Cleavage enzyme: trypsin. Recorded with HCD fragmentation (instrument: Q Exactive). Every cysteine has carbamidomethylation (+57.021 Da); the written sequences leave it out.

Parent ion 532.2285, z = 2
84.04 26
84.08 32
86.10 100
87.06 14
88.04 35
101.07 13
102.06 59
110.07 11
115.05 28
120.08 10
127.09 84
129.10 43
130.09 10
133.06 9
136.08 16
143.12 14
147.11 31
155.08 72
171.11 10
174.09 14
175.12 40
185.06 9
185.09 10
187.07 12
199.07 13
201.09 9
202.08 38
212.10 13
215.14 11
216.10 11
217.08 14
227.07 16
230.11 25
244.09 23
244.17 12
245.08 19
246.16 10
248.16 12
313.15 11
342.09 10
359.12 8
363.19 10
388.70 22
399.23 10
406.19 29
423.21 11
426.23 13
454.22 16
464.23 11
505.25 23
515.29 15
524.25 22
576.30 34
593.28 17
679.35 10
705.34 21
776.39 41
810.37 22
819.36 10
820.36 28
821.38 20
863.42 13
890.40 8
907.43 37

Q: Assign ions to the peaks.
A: {"Imm-E-H2O": 84.04, "a2": 87.06, "Imm-D": 88.04, "Imm-E": 102.06, "b2": 115.05, "y1": 175.12, "a3": 216.10, "b3": 244.09, "y2": 246.16, "b4": 359.12, "y3": 406.19, "y4": 505.25, "y5": 576.30, "y6": 705.34, "y7": 820.36}

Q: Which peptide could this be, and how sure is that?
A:
  GGEDEAVCAR	99%

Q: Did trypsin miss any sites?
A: Zero missed sites.

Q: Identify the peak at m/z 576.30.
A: The peak at m/z 576.30 is y5: the last 5 residues (AVCAR), charge 1+.

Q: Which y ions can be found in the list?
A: y1, y2, y3, y4, y5, y6 and y7.

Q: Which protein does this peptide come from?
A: Microtubule-associated protein 1S (Map1s, Q8C052), residues 343 to 352.